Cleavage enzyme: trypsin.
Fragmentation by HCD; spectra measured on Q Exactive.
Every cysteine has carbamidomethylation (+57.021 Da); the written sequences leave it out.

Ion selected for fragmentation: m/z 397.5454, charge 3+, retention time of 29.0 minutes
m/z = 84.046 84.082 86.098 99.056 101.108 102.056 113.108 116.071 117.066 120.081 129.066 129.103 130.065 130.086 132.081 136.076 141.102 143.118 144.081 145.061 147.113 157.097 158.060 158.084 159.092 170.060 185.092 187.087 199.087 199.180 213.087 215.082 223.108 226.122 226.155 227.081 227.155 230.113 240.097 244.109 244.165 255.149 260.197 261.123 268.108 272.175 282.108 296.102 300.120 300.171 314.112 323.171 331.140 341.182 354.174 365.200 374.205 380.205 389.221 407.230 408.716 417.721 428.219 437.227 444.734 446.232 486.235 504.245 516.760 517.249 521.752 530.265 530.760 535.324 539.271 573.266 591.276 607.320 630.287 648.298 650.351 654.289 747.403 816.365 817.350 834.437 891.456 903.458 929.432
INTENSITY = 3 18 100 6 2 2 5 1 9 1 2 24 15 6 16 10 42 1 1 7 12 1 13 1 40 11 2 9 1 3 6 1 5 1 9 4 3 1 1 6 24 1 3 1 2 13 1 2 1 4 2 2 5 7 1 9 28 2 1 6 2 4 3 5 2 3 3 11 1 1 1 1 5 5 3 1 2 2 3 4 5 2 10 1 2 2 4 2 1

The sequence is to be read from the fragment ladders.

The 3+ precursor at m/z 397.5454 corresponds to a neutral mass of 1189.614 Da.

y ions: C-terminus first, starting mass water plus a proton (19.018):
y1 147.113: +128.095 = K
y2 244.165: +97.052 = P
y3 407.230: +163.065 = Y
y4 535.324: +128.094 = K
y5 650.351: +115.027 = D
y6 747.403: +97.052 = P
y7 834.437: +87.034 = S
y8 891.456: +57.019 = G
From the end of the y ladder to the whole peptide (MH+): 299.17 = perhaps L/I + W (order unknown)

Combined: [299.17 Da]GSPDKYPK. These steps give only the mass of each gap.

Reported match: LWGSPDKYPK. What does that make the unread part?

- LW: calculated 299.163, observed 299.17
Whole peptide: calculated 1189.613 Da, measured 1189.614.

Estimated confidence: 99%
Interpreted peaks: 84.082 Imm-K-17; 86.098 Imm-L/I; 101.108 Imm-K; 117.066 internal-GS-28; 129.103 y1-18; 130.086 y1-17; 136.076 Imm-Y; 145.061 internal-GS; 147.113 y1; 157.097 internal-SP-28; 159.092 Imm-W; 185.092 internal-SP; 213.087 internal-PD; 226.155 y2-18; 244.109 internal-WG; 244.165 y2; 261.123 internal-YP; 272.175 a2; 282.108 internal-SPD-18; 300.120 internal-SPD; 300.171 b2; 331.140 internal-WGS; 341.182 internal-PDK; 365.200 y6-18^2; 374.205 y6^2; 389.221 y3-18; 407.230 y3; 408.716 y7-18^2; 417.721 y7^2; 437.227 y8-18^2; 446.232 y8^2; 504.245 internal-PDKY; 530.265 y9-18^2; 530.760 y9-17^2; 535.324 y4; 539.271 y9^2; 650.351 y5; 747.403 y6; 834.437 y7; 891.456 y8